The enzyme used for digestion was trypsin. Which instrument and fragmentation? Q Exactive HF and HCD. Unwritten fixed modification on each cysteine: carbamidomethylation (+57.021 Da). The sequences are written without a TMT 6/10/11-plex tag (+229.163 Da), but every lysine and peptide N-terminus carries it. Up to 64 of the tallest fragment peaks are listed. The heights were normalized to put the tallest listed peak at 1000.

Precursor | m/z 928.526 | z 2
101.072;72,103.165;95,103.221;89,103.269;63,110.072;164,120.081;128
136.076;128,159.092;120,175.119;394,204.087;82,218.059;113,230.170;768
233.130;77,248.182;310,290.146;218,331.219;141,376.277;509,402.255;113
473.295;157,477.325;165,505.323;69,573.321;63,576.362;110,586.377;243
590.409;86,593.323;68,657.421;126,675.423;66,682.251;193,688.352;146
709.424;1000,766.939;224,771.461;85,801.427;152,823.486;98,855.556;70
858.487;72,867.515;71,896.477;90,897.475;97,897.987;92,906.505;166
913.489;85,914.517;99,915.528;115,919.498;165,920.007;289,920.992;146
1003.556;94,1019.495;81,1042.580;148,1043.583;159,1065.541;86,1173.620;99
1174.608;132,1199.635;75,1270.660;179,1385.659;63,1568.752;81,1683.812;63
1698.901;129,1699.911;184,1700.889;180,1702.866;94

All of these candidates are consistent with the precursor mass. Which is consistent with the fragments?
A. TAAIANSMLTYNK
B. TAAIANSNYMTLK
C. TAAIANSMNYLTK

C, which is TAAIANSMNYLTK.

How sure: high
Annotation: 136.08 imm Y; 230.17 intact tag; 331.22 b1; 376.28 y1; 402.26 b2; 473.30 b3; 477.33 y2; 586.38 b4; 590.41 y3; 657.42 b5; 771.46 b6; 858.49 b7; 867.52 y5; 920.01 parent-NH3++; 1199.64 y8; 1270.66 y9